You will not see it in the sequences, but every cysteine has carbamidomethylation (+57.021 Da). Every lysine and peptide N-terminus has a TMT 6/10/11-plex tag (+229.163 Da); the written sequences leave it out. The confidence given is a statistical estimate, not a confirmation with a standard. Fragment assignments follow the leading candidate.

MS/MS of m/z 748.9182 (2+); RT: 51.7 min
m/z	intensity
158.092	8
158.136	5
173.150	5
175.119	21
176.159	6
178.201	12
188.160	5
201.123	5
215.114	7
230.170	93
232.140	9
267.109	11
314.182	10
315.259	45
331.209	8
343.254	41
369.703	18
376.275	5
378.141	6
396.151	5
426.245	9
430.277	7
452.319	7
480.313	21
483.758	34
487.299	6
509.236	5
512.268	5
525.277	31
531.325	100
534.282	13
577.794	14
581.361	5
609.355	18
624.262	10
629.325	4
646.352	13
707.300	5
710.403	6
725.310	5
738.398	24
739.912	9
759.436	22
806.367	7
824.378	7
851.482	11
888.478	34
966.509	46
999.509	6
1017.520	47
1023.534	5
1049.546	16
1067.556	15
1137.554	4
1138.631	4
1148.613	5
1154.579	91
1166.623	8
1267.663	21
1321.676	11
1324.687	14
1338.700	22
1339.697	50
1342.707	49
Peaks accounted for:
| m/z | ion |
|---|---|
| 175.119 | y1 +R |
| 232.140 | y2 +G |
| 331.209 | y3 +V |
| 430.277 | y4 +V |
| 531.325 | y5 +T |
| 646.352 | y6 +D |
| 759.436 | y7 +L |
| 888.478 | y8 +E |
| 1017.520 | y9 +E |
| 1154.579 | y10 +H |
| 577.794 | y10^2+ |
| 343.254 | b1 +I |
| 480.313 | b2 +H |
| 609.355 | b3 +E |
| 738.398 | b4 +E |
| 851.482 | b5 +L |
| 426.245 | b5^2+ |
| 966.509 | b6 +D |
| 483.758 | b6^2+ |
| 1067.556 | b7 +T |
| 534.282 | b7^2+ |
| 1166.623 | b8 +V |
| 158.092 | y1-NH3 |
| 215.114 | y2-NH3 |
| 314.182 | y3-NH3 |
| 629.325 | y6-NH3 |
| 999.509 | y9-H2O |
| 1137.554 | y10-NH3 |
| 1049.546 | b7-H2O |
| 525.277 | b7-H2O^2+ |
| 1148.613 | b8-H2O |
| 315.259 | a1 |
| 452.319 | a2 |
| 581.361 | a3 |
| 710.403 | a4 |
| 1138.631 | a8 |
| 739.912 | p-H2O^2+ |
| 201.123 | int(TV) |
| 267.109 | int(HE) |
| 378.141 | int(HEE-H2O) |
| 396.151 | int(HEE) |
| 509.236 | int(HEEL) |
| 230.170 | whole tag |
Rank 1: IHEELDTVVGR (firm)
PTMs: only the fixed ones | Error: +1.4 ppm | Explained intensity: 77% | Backbone bonds with an ion: 10 of 10

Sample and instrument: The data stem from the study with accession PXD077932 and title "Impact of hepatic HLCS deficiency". The sample originates from Mus musculus. Recorded for this sample: run type: fraction series; material: liver; genotype: Hlcs floxed; time: 24 h fasted; tmt mix: eGFP-injected control and iCre-injected Hlcs liver knockout; fraction: 18. The proteins underwent trypsin digestion. Recorded with HCD fragmentation (instrument: Orbitrap Fusion Lumos).